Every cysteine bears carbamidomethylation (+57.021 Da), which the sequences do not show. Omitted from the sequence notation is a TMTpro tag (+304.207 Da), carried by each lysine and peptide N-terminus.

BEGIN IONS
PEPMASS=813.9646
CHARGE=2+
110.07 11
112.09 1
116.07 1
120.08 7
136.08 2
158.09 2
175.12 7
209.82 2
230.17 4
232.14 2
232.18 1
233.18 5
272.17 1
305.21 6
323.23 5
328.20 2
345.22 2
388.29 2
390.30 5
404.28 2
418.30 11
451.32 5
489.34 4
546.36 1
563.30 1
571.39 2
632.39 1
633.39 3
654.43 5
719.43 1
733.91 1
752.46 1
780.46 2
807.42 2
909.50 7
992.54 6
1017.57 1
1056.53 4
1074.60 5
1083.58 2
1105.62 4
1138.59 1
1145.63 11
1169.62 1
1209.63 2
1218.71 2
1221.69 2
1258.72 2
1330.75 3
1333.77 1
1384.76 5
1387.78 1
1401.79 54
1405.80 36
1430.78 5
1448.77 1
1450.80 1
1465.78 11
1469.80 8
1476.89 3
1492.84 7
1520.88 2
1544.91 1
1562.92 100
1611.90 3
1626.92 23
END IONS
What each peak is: 112.09 (Imm-R-NH3), 120.08 (Imm-F), 158.09 (y1-NH3), 175.12 (y1), 232.14 (y2), 305.21 (whole tag), 328.20 (y3-NH3), 345.22 (y3), 390.30 (a1), 418.30 (b1), 489.34 (b2), 546.36 (b3), 571.39 (y5), 633.39 (b4), 654.43 (y6-CH4SO), 752.46 (a5), 780.46 (b5), 909.50 (b6), 992.54 (b7-CH4SO), 1017.57 (y9-CH4SO), 1056.53 (b7), 1074.60 (y10-CH4SO), 1105.62 (b8-CH4SO), 1138.59 (y10), 1145.63 (y11-CH4SO), 1169.62 (b8), 1209.63 (y11), 1218.71 (b9-CH4SO), 1626.92 (prec)
Putative peptide: LAGSFEM(ox)LIIGR
Confidence: 99%
PTMs: oxidation on M7
Formula: C67[13C]7H124N16[15N]2O20S
Calculated mass: 1625.9136 Da
Precursor error: +0.7 ppm
Bond coverage: 11 of 11
Species: Python bivittatus
Measured neutral mass: 1625.915 Da
Order not shown by the fragments: none

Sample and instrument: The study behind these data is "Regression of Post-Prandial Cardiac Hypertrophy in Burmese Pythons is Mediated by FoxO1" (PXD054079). Taxonomy: Python bivittatus. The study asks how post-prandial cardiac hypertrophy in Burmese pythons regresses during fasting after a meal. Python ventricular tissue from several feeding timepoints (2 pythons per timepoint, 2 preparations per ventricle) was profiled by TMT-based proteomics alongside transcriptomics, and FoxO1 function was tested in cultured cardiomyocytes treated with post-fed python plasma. Experimental condition: material: heart ventricle tissue; mixed: pooled feeding timepoints (TMT multiplex). Digestion of the proteins employed trypsin. Source instrument: Q Exactive HF-X. Multiply charged fragments may be listed at their singly charged m/z, since the data were charge-deconvoluted.